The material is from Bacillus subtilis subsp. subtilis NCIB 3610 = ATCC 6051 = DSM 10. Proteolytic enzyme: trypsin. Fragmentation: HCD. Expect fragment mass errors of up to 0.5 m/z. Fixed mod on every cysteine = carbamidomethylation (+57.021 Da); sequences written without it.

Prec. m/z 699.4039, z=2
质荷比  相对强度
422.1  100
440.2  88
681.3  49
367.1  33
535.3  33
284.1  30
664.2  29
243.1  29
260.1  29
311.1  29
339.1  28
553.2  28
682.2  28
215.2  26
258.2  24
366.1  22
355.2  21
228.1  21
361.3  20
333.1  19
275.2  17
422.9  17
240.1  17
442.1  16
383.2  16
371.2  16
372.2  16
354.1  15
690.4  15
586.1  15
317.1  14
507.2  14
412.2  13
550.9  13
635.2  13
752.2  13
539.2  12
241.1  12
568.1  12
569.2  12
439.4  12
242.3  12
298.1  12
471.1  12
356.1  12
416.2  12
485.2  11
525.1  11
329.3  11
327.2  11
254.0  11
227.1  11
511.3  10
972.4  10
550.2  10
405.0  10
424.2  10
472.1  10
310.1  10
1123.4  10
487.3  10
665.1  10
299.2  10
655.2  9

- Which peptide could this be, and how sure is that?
  APEKIEQDVIKK
Certainty: 98%
Alternatives: -

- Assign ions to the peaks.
  y2 +KK at 275.2; y4 +VI at 487.3; y8 at 972.4; y9^2 +K at 550.9; y11^2 +PE at 664.2; b3 +APE at 298.1; b5 +KI at 539.2; y2-NH3 at 258.2; a5 at 511.3; p-H2O^2 at 690.4